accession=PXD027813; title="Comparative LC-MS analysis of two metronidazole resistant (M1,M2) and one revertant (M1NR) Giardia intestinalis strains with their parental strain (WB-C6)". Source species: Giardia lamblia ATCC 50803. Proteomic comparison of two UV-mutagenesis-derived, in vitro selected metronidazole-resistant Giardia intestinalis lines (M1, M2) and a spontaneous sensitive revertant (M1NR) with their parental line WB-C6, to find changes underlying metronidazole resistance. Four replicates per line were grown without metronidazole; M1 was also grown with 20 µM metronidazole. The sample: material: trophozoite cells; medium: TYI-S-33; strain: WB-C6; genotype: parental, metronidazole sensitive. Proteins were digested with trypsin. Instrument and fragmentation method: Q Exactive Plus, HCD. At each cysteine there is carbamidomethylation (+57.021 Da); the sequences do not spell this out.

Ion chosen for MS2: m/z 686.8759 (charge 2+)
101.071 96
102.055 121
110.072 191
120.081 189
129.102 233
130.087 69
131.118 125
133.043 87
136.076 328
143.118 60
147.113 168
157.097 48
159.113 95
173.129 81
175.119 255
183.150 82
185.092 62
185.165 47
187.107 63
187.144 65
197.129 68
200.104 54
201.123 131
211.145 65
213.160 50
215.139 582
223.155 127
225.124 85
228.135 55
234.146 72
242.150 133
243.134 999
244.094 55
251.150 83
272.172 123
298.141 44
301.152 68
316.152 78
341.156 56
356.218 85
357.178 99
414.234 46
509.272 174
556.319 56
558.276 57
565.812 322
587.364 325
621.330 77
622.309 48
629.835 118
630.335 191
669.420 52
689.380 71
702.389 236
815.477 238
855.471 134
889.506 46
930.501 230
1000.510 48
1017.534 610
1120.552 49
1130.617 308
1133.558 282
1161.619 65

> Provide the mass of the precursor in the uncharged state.
The calculation (m/z − 1.00728) × 2 returns 1371.737 Da.

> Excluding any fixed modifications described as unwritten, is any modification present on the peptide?
No modification to report.

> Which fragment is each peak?
y1 +R 175.119, y5 587.364, y6 +D 702.389, y7 +L 815.477, y8 +D 930.501, y9 +S 1017.534, y9^2 509.272, y10 +I 1130.617, y10^2 565.812, y11^2 +E 630.335, b2 +LE 243.134, b3 +I 356.218, b5 +SD 558.276, y9-NH3 1000.510, y11-H2O^2 621.330, b2-H2O 225.124, a2 215.139, internal-IS-CO 173.129, internal-IS 201.123, internal-NL 228.135, internal-ISD-H2O 298.141, internal-ISD 316.152, imm E 102.055

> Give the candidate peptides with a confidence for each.
LEISDLDGNLKR (99%)
Another precursor seems to contribute: LQDYGEINGIPR, 2+, precursor 687.85. Ions: b2 242.150, y2 272.172, b3 357.178, y5 556.319, y8 855.471, y10 1133.558